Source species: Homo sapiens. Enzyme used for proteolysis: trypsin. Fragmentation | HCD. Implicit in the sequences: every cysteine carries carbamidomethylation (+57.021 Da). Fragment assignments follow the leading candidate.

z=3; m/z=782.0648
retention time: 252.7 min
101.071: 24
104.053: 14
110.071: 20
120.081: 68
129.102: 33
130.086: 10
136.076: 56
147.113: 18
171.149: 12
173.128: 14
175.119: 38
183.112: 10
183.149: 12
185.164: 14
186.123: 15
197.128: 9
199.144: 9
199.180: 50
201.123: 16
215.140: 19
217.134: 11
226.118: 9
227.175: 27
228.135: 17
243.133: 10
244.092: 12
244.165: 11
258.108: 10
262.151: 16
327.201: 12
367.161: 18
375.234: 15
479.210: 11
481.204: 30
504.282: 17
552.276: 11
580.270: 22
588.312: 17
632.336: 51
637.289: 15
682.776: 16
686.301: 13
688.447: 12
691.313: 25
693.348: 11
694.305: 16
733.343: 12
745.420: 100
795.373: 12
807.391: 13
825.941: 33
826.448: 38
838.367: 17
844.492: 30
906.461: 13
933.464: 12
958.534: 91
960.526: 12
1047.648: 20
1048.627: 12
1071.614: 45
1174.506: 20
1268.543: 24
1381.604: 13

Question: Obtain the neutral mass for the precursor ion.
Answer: Neutral mass = 3 × (m/z − 1.00728) = 2343.173 Da.

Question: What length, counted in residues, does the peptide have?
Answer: 21 amino acid residues.

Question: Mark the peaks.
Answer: 175.119 y_1 +R, 262.151 y_2 +S, 375.234 y_3 +I, 504.282 y_4 +E, 632.336 y_5 +Q, 745.420 y_6 +I, 844.492 y_7 +V, 958.534 y_8 +N, 1071.614 y_9 +L, 825.941 y_15^2+, 201.123 b_2 +LS, 479.210 b_4 +YD, 694.305 b_6 +QS, 1174.506 b_11, 183.112 b_2-18, 173.128 a_2, 215.140 internal EI-28, 228.135 internal LN, 243.133 internal EI, 244.092 internal DQ, 258.108 internal QE, 327.201 internal NVL, 367.161 internal PPGD, 481.204 internal PPGDN, 580.270 internal PPGDNV, 101.071 Imm-Q, 136.076 Imm-Y, 826.448 y_15^2+ iso1

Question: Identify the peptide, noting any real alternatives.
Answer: LSYDQSPPGDNVLNVIQEISR
Certainty: 0.99

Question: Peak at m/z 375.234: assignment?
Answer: The annotation at m/z 375.234 is y_3, which stands for the last 3 residues (ISR), charge 1+.

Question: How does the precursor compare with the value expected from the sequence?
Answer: From the calculated m/z, 782.0642, an error of +0.8 ppm follows.

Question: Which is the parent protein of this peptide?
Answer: Fibrous sheath-interacting protein 2 (FSIP2, Q5CZC0), residues 5703 to 5723.